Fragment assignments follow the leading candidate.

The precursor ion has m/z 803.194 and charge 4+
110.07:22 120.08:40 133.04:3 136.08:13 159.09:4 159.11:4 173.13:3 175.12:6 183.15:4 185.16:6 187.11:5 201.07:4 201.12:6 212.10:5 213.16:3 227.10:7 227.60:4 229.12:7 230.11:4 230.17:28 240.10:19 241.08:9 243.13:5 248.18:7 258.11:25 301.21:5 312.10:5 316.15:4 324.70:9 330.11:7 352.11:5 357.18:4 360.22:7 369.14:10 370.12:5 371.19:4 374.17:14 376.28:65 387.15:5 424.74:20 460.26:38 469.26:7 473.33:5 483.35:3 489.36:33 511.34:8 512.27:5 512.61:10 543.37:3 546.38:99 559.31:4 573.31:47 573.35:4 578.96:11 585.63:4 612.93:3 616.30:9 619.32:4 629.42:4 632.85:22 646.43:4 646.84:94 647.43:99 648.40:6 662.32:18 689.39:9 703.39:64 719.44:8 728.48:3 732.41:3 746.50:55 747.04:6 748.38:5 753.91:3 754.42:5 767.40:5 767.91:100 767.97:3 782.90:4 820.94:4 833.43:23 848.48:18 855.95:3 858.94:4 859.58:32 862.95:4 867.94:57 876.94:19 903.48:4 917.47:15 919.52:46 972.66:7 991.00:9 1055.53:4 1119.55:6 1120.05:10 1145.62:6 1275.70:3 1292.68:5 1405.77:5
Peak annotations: 376.28 [y1]; 489.36 [y2]; 546.38 [y3]; 647.43 [y4]; 746.50 [y5]; 859.58 [y6]; 972.66 [y7]; 301.21 [b1]; 511.34 [b3]; 648.40 [b4]; 324.70 [b4^2+]; 719.44 [b5]; 360.22 [b5^2+]; 848.48 [b6]; 424.74 [b6^2+]; 919.52 [b7]; 460.26 [b7^2+]; 1145.62 [b9]; 573.31 [b9^2+]; 1292.68 [b10]; 646.84 [b10^2+]; 1405.77 [b11]; 703.39 [b11^2+]; 767.91 [b12^2+]; 833.43 [b13^2+]; 876.94 [b14^2+]; 991.00 [b16^2+]; 1119.55 [b18^2+]; 629.42 [y4-H2O]; 728.48 [y5-H2O]; 867.94 [b14-H2O^2+]; 917.47 [b15-H2O^2+]; 483.35 [a3]; 159.11 [SV-CO internal]; 173.13 [VT-CO internal]; 185.16 [LV-CO internal]; 187.11 [SV internal]; 201.12 [VT internal]; 213.16 [LV internal]; 227.10 [PE internal]; 229.12 [VE internal]; 230.11 [EQ-CO internal]; 240.10 [EQ-H2O internal]; 243.13 [IE internal]; 258.11 [EQ internal]; 316.15 [SVE internal]; 357.18 [VEQ internal]; 369.14 [EQE-H2O internal]; 371.19 [QEI internal]; 374.17 [PEF internal]; 387.15 [EQE internal]; 616.30 [PEFIE internal]; 619.32 [PIHAEA internal]; 110.07 [immonium H]; 120.08 [immonium F]; 230.17 [cleaved tag]; 1120.05 [b18^2+ 13C]
Candidates:
  (tmt)-APIHAEAPEFIEMSVEQEILVTGIK(tmt) 99%
Elemental formula: C140[13C]8H239N31[15N]2O43S; Calculated mass: 3208.7459 Da; Matched intensity: 84%; Bonds covered: 20 of 24; Source protein: ATP synthase F(1) complex catalytic subunit beta, mitochondrial (Atp5f1b, P56480); Order not shown by the fragments: P2-I3, P8-E9, V15-E16, Q17-E18

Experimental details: The sample was sourced from Mus musculus. Sample conditions: strain: C57BL/6N; sex: male and female mixed in TMT set. Cleavage enzyme: trypsin. Spectra were acquired by HCD fragmentation; the instrument was Orbitrap Exploris 240.